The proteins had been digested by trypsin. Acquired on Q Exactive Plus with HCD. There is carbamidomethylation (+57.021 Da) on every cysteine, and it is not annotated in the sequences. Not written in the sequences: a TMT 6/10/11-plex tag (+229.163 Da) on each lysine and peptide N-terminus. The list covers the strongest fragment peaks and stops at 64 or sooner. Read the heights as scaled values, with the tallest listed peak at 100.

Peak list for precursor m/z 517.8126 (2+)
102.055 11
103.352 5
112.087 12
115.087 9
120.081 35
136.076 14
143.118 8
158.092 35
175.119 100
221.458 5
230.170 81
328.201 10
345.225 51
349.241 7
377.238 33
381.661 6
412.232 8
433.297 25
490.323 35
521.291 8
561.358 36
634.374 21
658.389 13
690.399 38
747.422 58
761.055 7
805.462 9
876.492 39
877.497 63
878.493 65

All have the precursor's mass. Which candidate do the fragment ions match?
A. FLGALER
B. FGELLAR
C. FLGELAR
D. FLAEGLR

Result: D, FLAEGLR. How many b and y ions match? 4 for A, 3 for B, 4 for C and 8 for D.

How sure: 99%
Annotation: 102.06 (immonium E); 112.09 (immonium R-NH3); 120.08 (immonium F); 158.09 (y1-NH3); 175.12 (y1); 230.17 (whole tag); 328.20 (y3-NH3); 345.23 (y3); 349.24 (a1); 377.24 (b1); 490.32 (b2); 561.36 (b3); 658.39 (y6); 690.40 (b4); 747.42 (b5)